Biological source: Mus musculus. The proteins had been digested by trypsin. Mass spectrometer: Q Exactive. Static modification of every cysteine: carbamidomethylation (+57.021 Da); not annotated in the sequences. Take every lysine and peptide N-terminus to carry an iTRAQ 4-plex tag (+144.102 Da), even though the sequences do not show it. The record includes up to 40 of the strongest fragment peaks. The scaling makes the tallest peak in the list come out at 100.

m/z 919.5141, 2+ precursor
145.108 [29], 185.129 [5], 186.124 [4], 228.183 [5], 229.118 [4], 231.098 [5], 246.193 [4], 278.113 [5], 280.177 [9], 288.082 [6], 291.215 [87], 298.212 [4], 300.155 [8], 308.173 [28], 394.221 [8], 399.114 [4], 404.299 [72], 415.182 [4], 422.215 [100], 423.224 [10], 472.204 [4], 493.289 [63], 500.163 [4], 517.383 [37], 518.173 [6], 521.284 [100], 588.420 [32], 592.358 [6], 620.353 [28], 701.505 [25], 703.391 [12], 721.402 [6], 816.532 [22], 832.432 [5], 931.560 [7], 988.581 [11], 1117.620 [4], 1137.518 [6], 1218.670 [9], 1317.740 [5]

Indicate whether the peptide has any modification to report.
Yes, the peptide is modified: deamidation on N8.

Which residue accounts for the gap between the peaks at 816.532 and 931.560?
Here the gap is 115.028, a match for asparagine (N) with deamidation with its residue mass of 115.027.

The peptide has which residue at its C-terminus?
Lysine, i.e. K.

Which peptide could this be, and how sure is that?
YNVVTEGN(+0.98)DIALLK (confidence 99%)

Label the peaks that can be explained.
{"y1": 291.215, "y2": 404.299, "y3": 517.383, "y4": 588.420, "y5": 701.505, "y6": 816.532, "y7": 931.560, "y8": 988.581, "y9": 1117.620, "y10": 1218.670, "y11": 1317.740, "b1": 308.173, "b2": 422.215, "b3": 521.284, "b4": 620.353, "b5": 721.402, "b9": 1137.518, "b5-H2O": 703.391, "b6-H2O": 832.432, "a1": 280.177, "a2": 394.221, "a3": 493.289, "a4": 592.358, "IA internal": 185.129, "DI internal": 229.118, "TE internal": 231.098, "GN(+0.98)D internal": 288.082, "IAL internal": 298.212, "DIA internal": 300.155, "N(+0.98)DIA internal": 415.182, "cleaved tag": 145.108}

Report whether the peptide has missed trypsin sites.
None were missed.